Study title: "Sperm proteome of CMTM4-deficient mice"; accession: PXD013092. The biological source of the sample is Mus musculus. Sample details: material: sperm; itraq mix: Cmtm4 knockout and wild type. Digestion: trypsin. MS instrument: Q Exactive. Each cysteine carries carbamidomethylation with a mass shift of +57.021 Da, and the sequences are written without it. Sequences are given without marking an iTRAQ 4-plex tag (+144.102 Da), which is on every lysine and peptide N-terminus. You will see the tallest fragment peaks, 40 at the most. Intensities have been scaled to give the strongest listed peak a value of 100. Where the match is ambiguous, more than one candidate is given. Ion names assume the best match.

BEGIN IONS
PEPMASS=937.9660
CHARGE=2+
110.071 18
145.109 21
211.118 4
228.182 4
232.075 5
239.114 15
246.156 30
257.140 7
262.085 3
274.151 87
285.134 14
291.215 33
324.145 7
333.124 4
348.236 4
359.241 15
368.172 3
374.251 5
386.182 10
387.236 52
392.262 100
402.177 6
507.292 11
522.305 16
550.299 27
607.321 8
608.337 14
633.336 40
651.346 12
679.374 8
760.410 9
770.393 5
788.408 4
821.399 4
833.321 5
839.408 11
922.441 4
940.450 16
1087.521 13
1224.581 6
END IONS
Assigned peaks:
ion	m/z
y1 +K	291.215
y2 +T	392.262
y3 +D	507.292
y4 +T	608.337
y5 +A	679.374
y6 +C	839.408
y7 +T	940.450
y8 +F	1087.521
y9 +H	1224.581
b1 +E	274.151
b2 +I	387.236
b3 +Y	550.299
b4 +T	651.346
b5 +H	788.408
y2-H2O	374.251
y6-H2O	821.399
y7-H2O	922.441
b4-H2O	633.336
b5-H2O	770.393
a1	246.156
a2	359.241
a3	522.305
a5	760.410
int. TH-CO	211.118
int. CA	232.075
int. TH	239.114
int. HF-CO	257.140
int. TC	262.085
int. HF	285.134
int. TCA	333.124
int. THF-H2O	368.172
int. THF	386.182
int. YTH	402.177
imm(H)	110.071
intact tag	145.109
Possible sequences: {"EIYTHFTCATDTK": "99%"}
Mods: only the fixed ones; Calculated monoisotopic mass: 1873.9124 Da; Precursor error: +2.7 ppm; Intensity explained: 96%; Cleavages seen: 12 of 12; Residues whose order the peaks leave open: none